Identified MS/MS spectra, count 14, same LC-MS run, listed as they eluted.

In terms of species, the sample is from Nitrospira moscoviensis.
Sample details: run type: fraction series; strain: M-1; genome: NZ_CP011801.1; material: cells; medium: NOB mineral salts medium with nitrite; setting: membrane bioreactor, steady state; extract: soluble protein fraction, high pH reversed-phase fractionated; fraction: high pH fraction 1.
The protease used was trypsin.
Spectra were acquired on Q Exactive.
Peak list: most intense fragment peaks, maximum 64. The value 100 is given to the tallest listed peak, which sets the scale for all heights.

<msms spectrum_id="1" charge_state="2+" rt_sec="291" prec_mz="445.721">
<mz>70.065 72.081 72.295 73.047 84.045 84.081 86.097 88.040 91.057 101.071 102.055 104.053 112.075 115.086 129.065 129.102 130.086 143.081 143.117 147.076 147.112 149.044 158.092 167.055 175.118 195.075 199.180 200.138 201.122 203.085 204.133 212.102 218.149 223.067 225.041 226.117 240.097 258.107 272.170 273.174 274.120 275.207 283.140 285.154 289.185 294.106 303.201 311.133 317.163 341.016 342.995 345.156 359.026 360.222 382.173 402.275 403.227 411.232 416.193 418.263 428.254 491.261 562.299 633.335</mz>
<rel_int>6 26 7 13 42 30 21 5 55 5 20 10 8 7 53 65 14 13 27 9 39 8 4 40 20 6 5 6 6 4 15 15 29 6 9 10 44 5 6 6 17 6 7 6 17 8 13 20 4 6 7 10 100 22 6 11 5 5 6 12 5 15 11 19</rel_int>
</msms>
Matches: {"EQAAMAAAK": "99%"}
Calculated mass: 889.4328 Da | Matched intensity: 43% | Backbone bonds with an ion: 7 of 8 | Precursor neutral mass: 889.427 Da
Peaks accounted for: 84.045 -> imm. E-H2O, 84.081 -> imm. K-NH3, 101.071 -> imm. Q, 102.055 -> a1, 104.053 -> imm. M, 129.102 -> y1-H2O, 130.086 -> y1-NH3, 147.112 -> y1, 200.138 -> y2-H2O, 201.122 -> y2-NH3, 218.149 -> y2, 240.097 -> b2-H2O, 258.107 -> b2, 274.120 -> int. AAM, 289.185 -> y3, 311.133 -> b3-H2O, 345.156 -> int. AAMA, 360.222 -> y4, 382.173 -> b4-H2O, 491.261 -> y5, 562.299 -> y6, 633.335 -> y7

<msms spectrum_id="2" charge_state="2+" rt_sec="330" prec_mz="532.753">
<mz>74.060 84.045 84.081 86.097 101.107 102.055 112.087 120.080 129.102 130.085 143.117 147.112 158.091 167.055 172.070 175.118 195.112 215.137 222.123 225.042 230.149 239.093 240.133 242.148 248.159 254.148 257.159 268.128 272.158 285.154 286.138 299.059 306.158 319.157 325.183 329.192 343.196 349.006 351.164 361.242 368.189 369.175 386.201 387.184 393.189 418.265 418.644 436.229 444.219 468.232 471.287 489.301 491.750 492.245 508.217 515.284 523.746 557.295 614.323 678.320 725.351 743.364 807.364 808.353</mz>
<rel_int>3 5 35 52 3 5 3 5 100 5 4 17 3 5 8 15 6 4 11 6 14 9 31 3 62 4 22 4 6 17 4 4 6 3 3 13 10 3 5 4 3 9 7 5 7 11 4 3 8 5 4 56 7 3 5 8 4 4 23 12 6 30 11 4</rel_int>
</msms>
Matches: {"EKEGLDAM[Oxidation]R": "99%"}
Calculated mass: 1063.4968 Da | Matched intensity: 41% | Backbone bonds with an ion: 6 of 8 | Precursor neutral mass: 1063.491 Da
Peaks accounted for: 84.045 -> imm. E-H2O, 84.081 -> imm. K-NH3, 86.097 -> imm. L/I, 101.107 -> imm. K, 102.055 -> a1, 112.087 -> imm. R-NH3, 158.091 -> y1-NH3, 175.118 -> y1, 230.149 -> a2, 240.133 -> b2-H2O, 286.138 -> int. GLD, 329.192 -> y3-CH4SO, 369.175 -> b3-H2O, 387.184 -> b3, 393.189 -> y3, 444.219 -> y4-CH4SO, 468.232 -> y8++, 508.217 -> y4, 523.746 -> precursor-H2O++, 557.295 -> b5, 614.323 -> y6-CH4SO, 678.320 -> y6, 725.351 -> b7-H2O, 743.364 -> y7-CH4SO, 807.364 -> y7

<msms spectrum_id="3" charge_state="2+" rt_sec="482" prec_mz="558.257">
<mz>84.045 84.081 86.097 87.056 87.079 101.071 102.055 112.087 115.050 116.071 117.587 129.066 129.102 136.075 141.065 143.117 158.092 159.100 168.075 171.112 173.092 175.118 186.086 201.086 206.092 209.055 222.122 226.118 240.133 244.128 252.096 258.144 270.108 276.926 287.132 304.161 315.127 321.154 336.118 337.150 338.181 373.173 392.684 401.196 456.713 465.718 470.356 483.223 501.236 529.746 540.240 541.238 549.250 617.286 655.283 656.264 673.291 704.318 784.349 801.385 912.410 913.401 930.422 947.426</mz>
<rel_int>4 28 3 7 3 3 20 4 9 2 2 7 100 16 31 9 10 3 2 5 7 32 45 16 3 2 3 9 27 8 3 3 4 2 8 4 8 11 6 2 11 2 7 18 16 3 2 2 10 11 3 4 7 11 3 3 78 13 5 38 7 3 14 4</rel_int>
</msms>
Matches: {"GGAEKDGYYR": "99%"}
Calculated mass: 1114.5043 Da | Matched intensity: 68% | Backbone bonds with an ion: 7 of 9 | Precursor neutral mass: 1114.499 Da
Peaks accounted for: 84.045 -> imm. E-H2O, 84.081 -> imm. K-NH3, 87.056 -> a2, 101.071 -> int. GA-CO, 102.055 -> imm. E, 112.087 -> imm. R-NH3, 115.050 -> b2, 129.066 -> int. GA, 136.075 -> imm. Y, 158.092 -> a3, 168.075 -> b3-H2O, 173.092 -> int. AE-CO, 175.118 -> y1, 186.086 -> b3, 201.086 -> int. AE, 240.133 -> int. EK-H2O, 244.128 -> int. KD, 258.144 -> int. EK, 287.132 -> a4, 315.127 -> b4, 321.154 -> y2-NH3, 336.118 -> int. DGY, 337.150 -> y5++, 338.181 -> y2, 392.684 -> y6-NH3++, 401.196 -> y6++, 456.713 -> y7-H2O++, 465.718 -> y7++, 529.746 -> y9++, 540.240 -> b6-H2O, 541.238 -> y4-NH3, 549.250 -> precursor-H2O++, 655.283 -> y5-H2O, 656.264 -> y5-NH3, 673.291 -> y5, 801.385 -> y6, 912.410 -> y7-H2O, 913.401 -> y7-NH3, 930.422 -> y7

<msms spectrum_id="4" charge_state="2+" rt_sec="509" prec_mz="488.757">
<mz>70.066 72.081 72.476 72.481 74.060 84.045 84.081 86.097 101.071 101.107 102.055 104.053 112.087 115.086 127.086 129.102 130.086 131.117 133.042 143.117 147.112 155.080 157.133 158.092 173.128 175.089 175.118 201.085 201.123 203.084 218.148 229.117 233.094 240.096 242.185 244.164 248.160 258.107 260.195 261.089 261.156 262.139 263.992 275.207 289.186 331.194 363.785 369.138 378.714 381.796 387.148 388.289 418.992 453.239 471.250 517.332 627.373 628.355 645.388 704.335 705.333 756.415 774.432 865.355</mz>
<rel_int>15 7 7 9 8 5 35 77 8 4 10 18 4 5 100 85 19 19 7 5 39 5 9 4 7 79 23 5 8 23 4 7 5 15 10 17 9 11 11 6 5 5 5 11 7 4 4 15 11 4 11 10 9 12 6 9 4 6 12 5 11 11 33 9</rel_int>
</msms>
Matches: {"AMEQELKK": "99%"}
Calculated mass: 975.5059 Da | Matched intensity: 56% | Backbone bonds with an ion: 7 of 7 | Precursor neutral mass: 975.499 Da
Peaks accounted for: 84.045 -> imm. E-H2O, 84.081 -> imm. K-NH3, 86.097 -> imm. L/I, 101.071 -> imm. Q, 101.107 -> imm. K, 102.055 -> imm. E, 104.053 -> imm. M, 129.102 -> y1-H2O, 130.086 -> y1-NH3, 147.112 -> y1, 175.089 -> a2, 203.084 -> b2, 275.207 -> y2, 369.138 -> int. EQE-H2O, 378.714 -> y6-H2O++, 387.148 -> int. EQE, 388.289 -> y3, 453.239 -> y7++, 517.332 -> y4, 627.373 -> y5-H2O, 645.388 -> y5, 756.415 -> y6-H2O, 774.432 -> y6

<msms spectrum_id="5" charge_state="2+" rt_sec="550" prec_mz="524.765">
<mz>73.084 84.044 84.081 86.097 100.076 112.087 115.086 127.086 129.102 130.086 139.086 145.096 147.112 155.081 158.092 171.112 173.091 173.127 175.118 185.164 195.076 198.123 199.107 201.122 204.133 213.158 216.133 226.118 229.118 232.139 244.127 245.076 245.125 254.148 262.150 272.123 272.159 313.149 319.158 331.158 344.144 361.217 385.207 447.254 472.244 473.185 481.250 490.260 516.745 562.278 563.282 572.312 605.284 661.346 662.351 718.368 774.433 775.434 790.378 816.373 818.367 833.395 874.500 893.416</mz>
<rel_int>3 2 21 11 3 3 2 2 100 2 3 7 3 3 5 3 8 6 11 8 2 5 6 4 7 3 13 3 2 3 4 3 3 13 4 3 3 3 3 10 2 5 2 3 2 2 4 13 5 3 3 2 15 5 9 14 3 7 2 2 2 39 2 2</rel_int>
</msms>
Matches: {"SKDIDEVSR": "99%"}
Calculated mass: 1047.5197 Da | Matched intensity: 43% | Backbone bonds with an ion: 8 of 8 | Precursor neutral mass: 1047.515 Da
Peaks accounted for: 84.044 -> imm. E-H2O, 84.081 -> imm. K-NH3, 86.097 -> imm. L/I, 112.087 -> imm. R-NH3, 158.092 -> y1-NH3, 175.118 -> y1, 198.123 -> b2-H2O, 199.107 -> b2-NH3, 216.133 -> b2, 245.125 -> y2-NH3, 262.150 -> y2, 313.149 -> b3-H2O, 331.158 -> b3, 344.144 -> int. DID, 361.217 -> y3, 472.244 -> y4-H2O, 473.185 -> int. DIDE, 481.250 -> y8++, 490.260 -> y4, 605.284 -> y5, 718.368 -> y6, 816.373 -> y7-NH3, 833.395 -> y7

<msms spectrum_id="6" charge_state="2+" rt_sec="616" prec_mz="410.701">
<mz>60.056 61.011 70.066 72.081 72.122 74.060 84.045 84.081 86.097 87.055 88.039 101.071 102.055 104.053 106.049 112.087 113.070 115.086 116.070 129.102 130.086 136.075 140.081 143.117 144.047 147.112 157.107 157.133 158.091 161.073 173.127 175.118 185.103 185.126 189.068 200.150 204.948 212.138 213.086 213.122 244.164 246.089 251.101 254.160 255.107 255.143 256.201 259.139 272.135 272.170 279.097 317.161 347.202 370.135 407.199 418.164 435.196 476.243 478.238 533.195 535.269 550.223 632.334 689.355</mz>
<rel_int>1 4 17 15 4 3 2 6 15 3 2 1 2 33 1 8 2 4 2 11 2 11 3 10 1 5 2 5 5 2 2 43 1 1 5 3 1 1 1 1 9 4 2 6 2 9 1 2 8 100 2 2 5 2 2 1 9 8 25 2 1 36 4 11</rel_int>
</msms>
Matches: {"MGGVEATR": "99%"}
Calculated mass: 819.3909 Da | Matched intensity: 31% | Backbone bonds with an ion: 6 of 7 | Precursor neutral mass: 819.387 Da
Peaks accounted for: 72.081 -> imm. V, 74.060 -> imm. T, 84.045 -> imm. E-H2O, 102.055 -> imm. E, 104.053 -> imm. M, 112.087 -> imm. R-NH3, 157.107 -> y1-H2O, 158.091 -> y1-NH3, 161.073 -> a2, 175.118 -> y1, 189.068 -> b2, 246.089 -> b3, 259.139 -> y2-NH3, 347.202 -> y3, 476.243 -> y4, 632.334 -> y6, 689.355 -> y7

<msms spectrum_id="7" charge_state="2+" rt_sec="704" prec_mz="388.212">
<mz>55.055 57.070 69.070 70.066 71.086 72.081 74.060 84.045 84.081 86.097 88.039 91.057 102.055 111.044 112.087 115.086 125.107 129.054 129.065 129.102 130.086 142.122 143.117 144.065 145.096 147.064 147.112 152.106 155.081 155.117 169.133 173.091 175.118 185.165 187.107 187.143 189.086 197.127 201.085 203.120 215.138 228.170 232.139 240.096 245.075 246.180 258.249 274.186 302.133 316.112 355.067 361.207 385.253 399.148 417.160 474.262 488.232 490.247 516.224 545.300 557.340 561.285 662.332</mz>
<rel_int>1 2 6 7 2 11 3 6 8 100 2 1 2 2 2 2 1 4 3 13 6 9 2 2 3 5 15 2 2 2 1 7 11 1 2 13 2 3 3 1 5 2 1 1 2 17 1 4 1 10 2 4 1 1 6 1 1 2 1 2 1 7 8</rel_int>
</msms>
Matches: {"ITAEDVK": "99%"}
Calculated mass: 774.4123 Da | Matched intensity: 74% | Backbone bonds with an ion: 6 of 6 | Precursor neutral mass: 774.409 Da
Peaks accounted for: 72.081 -> imm. V, 74.060 -> imm. T, 84.045 -> imm. E-H2O, 84.081 -> imm. K-NH3, 86.097 -> imm. L/I, 88.039 -> imm. D, 102.055 -> imm. E, 129.102 -> y1-H2O, 130.086 -> y1-NH3, 145.096 -> int. TA-CO, 147.112 -> y1, 155.081 -> int. TA-H2O, 173.091 -> int. TA, 187.143 -> a2, 197.127 -> b2-H2O, 201.085 -> int. AE, 215.138 -> b2, 228.170 -> y2-H2O, 245.075 -> int. ED, 246.180 -> y2, 302.133 -> int. TAE, 316.112 -> int. AED, 361.207 -> y3, 417.160 -> int. TAED, 490.247 -> y4, 561.285 -> y5, 662.332 -> y6

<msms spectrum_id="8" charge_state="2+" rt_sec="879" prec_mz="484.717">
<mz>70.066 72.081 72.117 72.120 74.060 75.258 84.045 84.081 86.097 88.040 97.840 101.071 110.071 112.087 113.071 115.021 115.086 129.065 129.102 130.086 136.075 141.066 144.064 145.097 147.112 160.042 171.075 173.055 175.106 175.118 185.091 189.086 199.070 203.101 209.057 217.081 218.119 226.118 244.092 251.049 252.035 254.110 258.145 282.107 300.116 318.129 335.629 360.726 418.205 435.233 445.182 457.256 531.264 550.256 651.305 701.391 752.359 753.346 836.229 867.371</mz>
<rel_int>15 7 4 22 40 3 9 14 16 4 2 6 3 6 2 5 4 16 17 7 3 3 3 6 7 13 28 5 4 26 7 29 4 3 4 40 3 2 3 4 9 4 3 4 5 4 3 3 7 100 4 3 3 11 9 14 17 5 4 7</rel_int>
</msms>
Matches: {"TDTTDPYR": "99%"}
Calculated mass: 967.4247 Da | Matched intensity: 55% | Backbone bonds with an ion: 6 of 7 | Precursor neutral mass: 967.419 Da
Peaks accounted for: 70.066 -> imm. P, 74.060 -> a1, 88.040 -> imm. D, 112.087 -> imm. R-NH3, 136.075 -> imm. Y, 175.106 -> int. TT-CO, 175.118 -> y1, 185.091 -> int. TT-H2O, 189.086 -> a2, 199.070 -> b2-H2O, 203.101 -> int. TT, 217.081 -> b2, 300.116 -> b3-H2O, 318.129 -> b3, 418.205 -> y3-NH3, 435.233 -> y3, 550.256 -> y4, 651.305 -> y5, 752.359 -> y6, 867.371 -> y7

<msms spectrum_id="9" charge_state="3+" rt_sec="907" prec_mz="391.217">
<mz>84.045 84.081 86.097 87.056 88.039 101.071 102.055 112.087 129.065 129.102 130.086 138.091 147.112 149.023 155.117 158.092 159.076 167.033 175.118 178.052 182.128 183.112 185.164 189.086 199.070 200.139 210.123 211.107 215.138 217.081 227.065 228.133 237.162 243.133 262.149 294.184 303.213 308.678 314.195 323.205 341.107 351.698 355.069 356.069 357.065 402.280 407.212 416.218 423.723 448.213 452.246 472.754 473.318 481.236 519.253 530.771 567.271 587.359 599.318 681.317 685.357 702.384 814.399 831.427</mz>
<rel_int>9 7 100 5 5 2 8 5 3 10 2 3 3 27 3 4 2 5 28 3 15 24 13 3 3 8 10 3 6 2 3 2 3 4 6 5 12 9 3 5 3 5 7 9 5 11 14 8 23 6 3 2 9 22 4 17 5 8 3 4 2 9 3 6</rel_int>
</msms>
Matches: {"QVIEDNAVKR": "99%"}
Calculated mass: 1170.6357 Da | Matched intensity: 57% | Backbone bonds with an ion: 8 of 9 | Precursor neutral mass: 1170.629 Da
Peaks accounted for: 84.045 -> imm. E-H2O, 84.081 -> imm. K-NH3, 86.097 -> imm. L/I, 87.056 -> imm. N, 88.039 -> imm. D, 101.071 -> a1, 102.055 -> imm. E, 112.087 -> imm. R-NH3, 158.092 -> y1-NH3, 175.118 -> y1, 200.139 -> a2, 210.123 -> b2-H2O, 211.107 -> b2-NH3, 215.138 -> int. IE-CO, 228.133 -> b2, 237.162 -> y4++, 243.133 -> int. IE, 294.184 -> y5++, 303.213 -> y2, 323.205 -> b3-H2O, 351.698 -> y6++, 402.280 -> y3, 407.212 -> y7-H2O++, 416.218 -> y7++, 452.246 -> b4-H2O, 472.754 -> y8++, 473.318 -> y4, 567.271 -> b5-H2O, 587.359 -> y5, 681.317 -> b6-H2O, 685.357 -> y6-NH3, 702.384 -> y6, 814.399 -> y7-NH3, 831.427 -> y7

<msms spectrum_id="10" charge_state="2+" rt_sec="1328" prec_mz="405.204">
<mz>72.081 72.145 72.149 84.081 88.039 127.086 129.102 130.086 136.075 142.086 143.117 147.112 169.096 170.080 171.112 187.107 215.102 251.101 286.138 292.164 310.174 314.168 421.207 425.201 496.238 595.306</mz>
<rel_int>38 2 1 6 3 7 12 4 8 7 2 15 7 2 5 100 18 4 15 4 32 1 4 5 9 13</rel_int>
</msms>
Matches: {"DVVADYK": "99%"}
Calculated mass: 808.3967 Da | Matched intensity: 89% | Backbone bonds with an ion: 5 of 6 | Precursor neutral mass: 808.393 Da
Peaks accounted for: 72.081 -> imm. V, 84.081 -> imm. K-NH3, 88.039 -> a1, 129.102 -> y1-H2O, 130.086 -> y1-NH3, 136.075 -> imm. Y, 143.117 -> int. VA-CO, 147.112 -> y1, 171.112 -> int. VA, 187.107 -> a2, 215.102 -> b2, 286.138 -> int. VAD, 292.164 -> y2-H2O, 310.174 -> y2, 314.168 -> b3, 425.201 -> y3, 496.238 -> y4, 595.306 -> y5

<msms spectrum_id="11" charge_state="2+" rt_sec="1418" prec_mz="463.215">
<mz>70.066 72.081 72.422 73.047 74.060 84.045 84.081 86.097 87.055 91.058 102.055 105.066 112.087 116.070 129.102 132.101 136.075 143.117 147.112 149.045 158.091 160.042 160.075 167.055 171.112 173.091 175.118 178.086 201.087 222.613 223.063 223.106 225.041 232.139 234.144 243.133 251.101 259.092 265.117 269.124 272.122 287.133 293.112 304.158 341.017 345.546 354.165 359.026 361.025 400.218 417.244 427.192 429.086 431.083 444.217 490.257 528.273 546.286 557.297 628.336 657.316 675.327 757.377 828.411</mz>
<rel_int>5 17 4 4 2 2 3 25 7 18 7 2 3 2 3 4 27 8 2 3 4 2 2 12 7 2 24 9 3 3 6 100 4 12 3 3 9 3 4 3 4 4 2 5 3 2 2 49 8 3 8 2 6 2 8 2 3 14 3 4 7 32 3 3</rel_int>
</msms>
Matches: {"SYEELER": "98%"}
Calculated mass: 924.4189 Da | Matched intensity: 53% | Backbone bonds with an ion: 5 of 6 | Precursor neutral mass: 924.415 Da
Peaks accounted for: 84.045 -> imm. E-H2O, 86.097 -> imm. L/I, 102.055 -> imm. E, 112.087 -> imm. R-NH3, 136.075 -> imm. Y, 158.091 -> y1-NH3, 175.118 -> y1, 223.106 -> a2, 243.133 -> int. EL, 251.101 -> b2, 259.092 -> int. EE, 265.117 -> int. YE-CO, 287.133 -> y2-NH3, 293.112 -> int. YE, 304.158 -> y2, 400.218 -> y3-NH3, 417.244 -> y3, 528.273 -> y4-H2O, 546.286 -> y4, 657.316 -> y5-H2O, 675.327 -> y5

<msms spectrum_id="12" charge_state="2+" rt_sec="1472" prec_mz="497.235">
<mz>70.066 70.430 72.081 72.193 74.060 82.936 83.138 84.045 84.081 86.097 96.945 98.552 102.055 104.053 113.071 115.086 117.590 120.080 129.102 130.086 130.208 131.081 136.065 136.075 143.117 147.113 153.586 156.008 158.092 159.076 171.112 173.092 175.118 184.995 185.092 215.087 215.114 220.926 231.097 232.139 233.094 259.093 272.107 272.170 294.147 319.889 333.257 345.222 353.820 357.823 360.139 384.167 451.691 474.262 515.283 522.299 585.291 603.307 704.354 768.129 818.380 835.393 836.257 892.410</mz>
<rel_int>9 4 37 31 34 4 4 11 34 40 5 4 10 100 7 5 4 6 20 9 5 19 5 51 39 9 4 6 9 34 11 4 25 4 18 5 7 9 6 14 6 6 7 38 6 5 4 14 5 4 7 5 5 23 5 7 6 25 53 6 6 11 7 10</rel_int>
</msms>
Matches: {"TGMTEEIGR": "99%"}
Calculated mass: 992.4597 Da | Matched intensity: 56% | Backbone bonds with an ion: 8 of 8 | Precursor neutral mass: 992.455 Da
Peaks accounted for: 74.060 -> a1, 84.045 -> imm. E-H2O, 86.097 -> imm. L/I, 102.055 -> imm. E, 104.053 -> imm. M, 131.081 -> a2, 143.117 -> int. IG-CO, 158.092 -> y1-NH3, 159.076 -> b2, 171.112 -> int. IG, 175.118 -> y1, 215.114 -> y2-NH3, 231.097 -> int. TE, 232.139 -> y2, 233.094 -> int. MT, 259.093 -> int. EE, 272.107 -> b3-H2O, 345.222 -> y3, 360.139 -> int. TEE, 474.262 -> y4, 585.291 -> y5-H2O, 603.307 -> y5, 704.354 -> y6, 835.393 -> y7, 892.410 -> y8

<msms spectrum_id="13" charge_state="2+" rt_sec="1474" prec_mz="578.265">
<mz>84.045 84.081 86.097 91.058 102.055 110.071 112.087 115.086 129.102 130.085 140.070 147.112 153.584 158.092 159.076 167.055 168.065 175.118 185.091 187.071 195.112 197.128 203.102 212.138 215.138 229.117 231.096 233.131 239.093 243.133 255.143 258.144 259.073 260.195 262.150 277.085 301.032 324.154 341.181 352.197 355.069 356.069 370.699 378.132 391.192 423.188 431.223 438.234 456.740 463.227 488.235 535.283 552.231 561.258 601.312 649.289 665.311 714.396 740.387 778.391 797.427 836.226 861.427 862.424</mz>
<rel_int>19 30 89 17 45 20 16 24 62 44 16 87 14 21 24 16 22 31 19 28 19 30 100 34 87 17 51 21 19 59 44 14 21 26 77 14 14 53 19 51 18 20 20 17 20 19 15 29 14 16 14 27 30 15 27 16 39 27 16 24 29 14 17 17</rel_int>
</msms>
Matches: {"TEM[Oxidation]ILEM[Oxidation]EK": "99%"}
Calculated mass: 1154.5199 Da | Matched intensity: 41% | Backbone bonds with an ion: 6 of 8 | Precursor neutral mass: 1154.515 Da
Peaks accounted for: 84.045 -> imm. E-H2O, 84.081 -> imm. K-NH3, 86.097 -> imm. L/I, 102.055 -> imm. E, 129.102 -> y1-H2O, 130.085 -> y1-NH3, 147.112 -> y1, 203.102 -> a2, 231.096 -> b2, 258.144 -> y2-H2O, 324.154 -> y5-H2O++, 378.132 -> b3, 423.188 -> y3, 488.235 -> y4-CH4SO, 552.231 -> y4, 601.312 -> y5-CH4SO, 665.311 -> y5, 714.396 -> y6-CH4SO, 778.391 -> y6

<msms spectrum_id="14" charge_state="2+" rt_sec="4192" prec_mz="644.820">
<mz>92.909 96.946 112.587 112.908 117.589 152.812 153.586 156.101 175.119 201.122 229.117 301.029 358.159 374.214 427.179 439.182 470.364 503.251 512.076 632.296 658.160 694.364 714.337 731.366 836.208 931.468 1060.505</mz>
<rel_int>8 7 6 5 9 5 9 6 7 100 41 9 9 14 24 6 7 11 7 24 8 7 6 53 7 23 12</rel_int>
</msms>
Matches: {"DIESIVEEAQR": "99%"}
Calculated mass: 1287.6307 Da | Matched intensity: 73% | Backbone bonds with an ion: 7 of 10 | Precursor neutral mass: 1287.625 Da
Peaks accounted for: 175.119 -> y1, 201.122 -> a2, 229.117 -> b2, 358.159 -> b3, 374.214 -> y3, 427.179 -> b4-H2O, 503.251 -> y4, 632.296 -> y5, 714.337 -> y6-NH3, 731.366 -> y6, 931.468 -> y8